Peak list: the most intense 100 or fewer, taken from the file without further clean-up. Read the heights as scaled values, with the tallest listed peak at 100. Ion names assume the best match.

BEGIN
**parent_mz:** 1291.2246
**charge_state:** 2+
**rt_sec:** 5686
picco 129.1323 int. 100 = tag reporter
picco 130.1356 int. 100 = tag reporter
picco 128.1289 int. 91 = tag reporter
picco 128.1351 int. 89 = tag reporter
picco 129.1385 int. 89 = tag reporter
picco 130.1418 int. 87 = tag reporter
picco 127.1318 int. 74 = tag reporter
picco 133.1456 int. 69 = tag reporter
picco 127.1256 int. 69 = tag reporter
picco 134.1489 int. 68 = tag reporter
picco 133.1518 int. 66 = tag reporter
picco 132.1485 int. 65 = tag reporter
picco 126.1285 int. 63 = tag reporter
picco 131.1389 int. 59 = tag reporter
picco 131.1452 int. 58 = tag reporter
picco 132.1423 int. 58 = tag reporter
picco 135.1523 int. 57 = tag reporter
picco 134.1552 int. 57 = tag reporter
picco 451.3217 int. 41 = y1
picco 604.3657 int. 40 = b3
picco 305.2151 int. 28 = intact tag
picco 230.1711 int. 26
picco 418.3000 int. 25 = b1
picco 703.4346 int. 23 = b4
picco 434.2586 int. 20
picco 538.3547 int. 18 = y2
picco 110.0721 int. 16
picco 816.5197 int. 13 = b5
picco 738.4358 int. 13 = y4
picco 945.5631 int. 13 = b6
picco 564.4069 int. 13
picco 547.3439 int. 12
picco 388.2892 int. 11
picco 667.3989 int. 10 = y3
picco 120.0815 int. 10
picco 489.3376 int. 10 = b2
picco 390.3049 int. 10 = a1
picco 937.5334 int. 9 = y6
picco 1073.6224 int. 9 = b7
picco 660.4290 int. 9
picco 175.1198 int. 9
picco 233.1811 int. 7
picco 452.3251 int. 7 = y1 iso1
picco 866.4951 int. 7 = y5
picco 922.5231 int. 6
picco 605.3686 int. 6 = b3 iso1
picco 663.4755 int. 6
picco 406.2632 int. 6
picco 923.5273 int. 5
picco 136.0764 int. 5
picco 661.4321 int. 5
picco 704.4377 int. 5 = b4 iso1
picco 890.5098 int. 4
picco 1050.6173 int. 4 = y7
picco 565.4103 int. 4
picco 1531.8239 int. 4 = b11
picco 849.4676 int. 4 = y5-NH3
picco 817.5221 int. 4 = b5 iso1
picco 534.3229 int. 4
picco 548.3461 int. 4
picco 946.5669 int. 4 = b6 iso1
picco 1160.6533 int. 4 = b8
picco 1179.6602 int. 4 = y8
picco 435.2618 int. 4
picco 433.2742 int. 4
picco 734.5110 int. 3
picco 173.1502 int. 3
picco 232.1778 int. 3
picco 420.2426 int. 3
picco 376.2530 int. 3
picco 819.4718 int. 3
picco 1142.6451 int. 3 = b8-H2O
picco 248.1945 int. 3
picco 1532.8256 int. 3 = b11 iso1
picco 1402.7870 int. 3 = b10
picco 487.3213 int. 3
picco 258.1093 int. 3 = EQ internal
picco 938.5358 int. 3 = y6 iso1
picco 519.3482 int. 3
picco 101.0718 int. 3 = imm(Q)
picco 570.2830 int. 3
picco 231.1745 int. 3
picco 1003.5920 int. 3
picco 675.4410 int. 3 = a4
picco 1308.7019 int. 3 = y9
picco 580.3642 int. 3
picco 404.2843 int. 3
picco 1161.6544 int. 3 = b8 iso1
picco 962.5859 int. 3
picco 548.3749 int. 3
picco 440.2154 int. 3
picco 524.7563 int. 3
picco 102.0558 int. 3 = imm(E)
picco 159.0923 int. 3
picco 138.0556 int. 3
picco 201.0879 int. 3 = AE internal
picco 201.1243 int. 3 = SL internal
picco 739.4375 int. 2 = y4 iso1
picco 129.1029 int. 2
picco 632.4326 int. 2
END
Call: [+304.2071]-LADVLEQSLEELAQAESK[+304.2071]
Estimated confidence: confident, 99%
Modifications: a TMTpro tag on the N-terminus and a TMTpro tag on K18; Mass error: +7.9 ppm; Matched intensity: 87%; Bond coverage: 17 of 17; Protein match: 2-aminomuconic semialdehyde dehydrogenase (Aldh8a1, Q8BH00); Protein positions: 76-93

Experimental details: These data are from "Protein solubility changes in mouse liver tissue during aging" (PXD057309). The material is from Mus musculus. Liver fractions run on short gels, in-gel trypsin digestion, TMT 18-plex labelling, pooled, basic pH reverse-phase offline fractionation, nano C18 acidic LC-MS/MS (90 min) in data-dependent HCD mode. Conditions of this sample: run type: fraction series; material: liver; fraction: 48. Digested with trypsin. Fragment spectra were generated by HCD and measured on Orbitrap Exploris 480.